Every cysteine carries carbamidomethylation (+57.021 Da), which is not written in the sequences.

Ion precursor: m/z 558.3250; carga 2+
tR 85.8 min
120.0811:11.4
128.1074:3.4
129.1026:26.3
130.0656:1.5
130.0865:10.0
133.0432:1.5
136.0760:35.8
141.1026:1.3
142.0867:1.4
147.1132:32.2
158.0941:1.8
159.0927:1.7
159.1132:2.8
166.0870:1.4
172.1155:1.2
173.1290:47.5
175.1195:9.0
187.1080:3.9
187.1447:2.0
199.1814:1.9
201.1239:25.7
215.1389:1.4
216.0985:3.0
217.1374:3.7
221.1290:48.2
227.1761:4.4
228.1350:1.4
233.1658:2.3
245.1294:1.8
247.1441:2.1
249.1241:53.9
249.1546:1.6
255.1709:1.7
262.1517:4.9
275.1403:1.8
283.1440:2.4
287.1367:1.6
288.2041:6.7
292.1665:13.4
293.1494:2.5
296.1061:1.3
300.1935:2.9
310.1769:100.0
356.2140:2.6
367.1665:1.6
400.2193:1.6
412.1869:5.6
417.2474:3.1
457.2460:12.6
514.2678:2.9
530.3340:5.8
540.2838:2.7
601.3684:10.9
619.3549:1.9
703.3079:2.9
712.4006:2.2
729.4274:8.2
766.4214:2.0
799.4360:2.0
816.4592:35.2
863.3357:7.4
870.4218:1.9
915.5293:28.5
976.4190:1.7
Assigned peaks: {"175.1195": "y1", "288.2041": "y2", "417.2474": "y3", "530.3340": "y4", "601.3684": "y5", "729.4274": "y6", "816.4592": "y7", "915.5293": "y8", "201.1239": "b2", "300.1935": "b3", "158.0941": "y1-NH3", "400.2193": "y3-NH3", "712.4006": "y6-NH3", "356.2140": "y6-H2O²⁺", "799.4360": "y7-NH3", "173.1290": "a2", "287.1367": "internal-SQA"}
Peptide candidates: {"SIVSQALELR": 0.99}
Mods: none
Elemental formula: C48H86N14O16
Calculated mass: 1114.6346 Da
Error: +0.7 ppm
Share of listed intensity explained: 31%
Bond coverage: 8 of 9
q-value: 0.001
Protein match: Nudix hydrolase domain-containing protein (101736441, A0A8R2AQ90)
Protein's organism: Bombyx mori
Precursor neutral mass: 1114.635 Da
Residues whose order the peaks leave open: S1-I2

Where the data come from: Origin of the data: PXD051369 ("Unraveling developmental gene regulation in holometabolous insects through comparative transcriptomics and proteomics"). Origin (species): Bombyx mori. Sample conditions: material: whole animal; time: pupa, day 3 post-pupation; stage: pupa. Digestion was done with trypsin. Instrument = Orbitrap Exploris 480; fragmentation = HCD.